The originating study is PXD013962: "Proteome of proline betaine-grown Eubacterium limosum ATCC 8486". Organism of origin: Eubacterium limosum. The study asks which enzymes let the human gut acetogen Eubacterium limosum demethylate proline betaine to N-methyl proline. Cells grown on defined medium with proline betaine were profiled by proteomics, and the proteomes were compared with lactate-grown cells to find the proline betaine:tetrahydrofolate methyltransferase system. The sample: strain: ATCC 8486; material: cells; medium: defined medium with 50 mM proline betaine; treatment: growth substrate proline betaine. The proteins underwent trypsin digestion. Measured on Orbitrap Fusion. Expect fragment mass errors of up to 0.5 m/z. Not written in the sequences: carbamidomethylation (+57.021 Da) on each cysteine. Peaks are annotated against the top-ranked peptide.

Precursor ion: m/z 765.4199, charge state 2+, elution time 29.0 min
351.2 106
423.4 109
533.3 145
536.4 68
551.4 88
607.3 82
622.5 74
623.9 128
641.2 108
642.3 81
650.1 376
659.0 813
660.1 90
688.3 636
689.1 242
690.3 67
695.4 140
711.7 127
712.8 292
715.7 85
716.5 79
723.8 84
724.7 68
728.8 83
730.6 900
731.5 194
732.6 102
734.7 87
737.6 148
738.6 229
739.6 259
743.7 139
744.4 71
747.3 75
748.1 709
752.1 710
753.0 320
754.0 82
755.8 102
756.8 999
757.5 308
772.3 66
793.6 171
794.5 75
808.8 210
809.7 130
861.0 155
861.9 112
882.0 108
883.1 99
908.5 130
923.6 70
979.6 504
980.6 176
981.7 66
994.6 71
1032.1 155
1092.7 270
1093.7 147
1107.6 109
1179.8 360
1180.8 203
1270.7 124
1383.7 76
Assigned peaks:
423.4  y3 +YIK
536.4  y4 +L
793.6  y7 +SVA
908.5  y8 +D
979.6  y9 +A
1092.7  y10 +I
1179.8  y11 +S
659.0  y12 2+ +H
351.2  b3 +VNH
551.4  b5 +SI
622.5  b6 +A
737.6  b7 +D
923.6  b9 +SV
994.6  b10 +A
1107.6  b11 +L
1270.7  b12 +Y
1383.7  b13 +I
650.1  y12-H2O 2+
533.3  b5-H2O
756.8  precursor-H2O 2+
794.5  y7 13C
980.6  y9 13C
1093.7  y10 13C
1180.8  y11 13C
Putative peptide: VNHSIADSVALYIK (very high, 99%)
Modified residues: none
Chemical formula: C69H112N18O21
Error: +0.2 ppm
Backbone bonds with an ion: 11 of 13